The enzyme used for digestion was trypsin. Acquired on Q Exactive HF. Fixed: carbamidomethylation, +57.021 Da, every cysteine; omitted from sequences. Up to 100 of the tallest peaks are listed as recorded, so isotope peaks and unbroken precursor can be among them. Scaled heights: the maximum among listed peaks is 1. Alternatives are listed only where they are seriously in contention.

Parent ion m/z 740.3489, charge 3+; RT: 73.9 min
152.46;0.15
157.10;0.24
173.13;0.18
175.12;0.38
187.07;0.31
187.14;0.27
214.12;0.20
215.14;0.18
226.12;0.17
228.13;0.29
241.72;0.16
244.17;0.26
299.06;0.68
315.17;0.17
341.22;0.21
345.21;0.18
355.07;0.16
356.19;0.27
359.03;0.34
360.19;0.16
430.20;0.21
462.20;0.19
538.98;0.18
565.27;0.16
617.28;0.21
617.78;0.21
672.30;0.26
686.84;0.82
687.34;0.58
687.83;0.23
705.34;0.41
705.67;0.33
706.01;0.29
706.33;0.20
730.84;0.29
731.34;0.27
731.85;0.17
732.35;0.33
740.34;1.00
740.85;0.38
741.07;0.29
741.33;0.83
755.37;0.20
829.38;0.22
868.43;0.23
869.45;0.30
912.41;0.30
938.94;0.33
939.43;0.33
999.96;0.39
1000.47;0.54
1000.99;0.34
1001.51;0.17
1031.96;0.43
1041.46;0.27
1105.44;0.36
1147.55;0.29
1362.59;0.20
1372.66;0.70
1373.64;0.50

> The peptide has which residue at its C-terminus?
R, that is, arginine.

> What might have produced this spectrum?
GVGESTDIVQKEM(ox)YTFQDR, confident

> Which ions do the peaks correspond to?
b2 (157.10), y1 (175.12), b3 (214.12), int(IVQ) (341.22), b5 (430.20), y4 (565.27), y9^2+ (617.28), y9^2+ isotope (617.78), y10-H2O^2+ (672.30), y11^2+ (730.84), y11^2+ isotope (731.34), y11^2+ 2nd isotope (731.85), y6 (829.38), y7-CH4SO (912.41), y15^2+ (938.94), y15^2+ isotope (939.43), y17^2+ (1031.96), y8-CH4SO (1041.46), y8 (1105.44), b13-H2O (1372.66), b13-NH3 (1373.64)

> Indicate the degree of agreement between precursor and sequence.
Since the calculated m/z is 740.3477, the error works out to +1.6 ppm.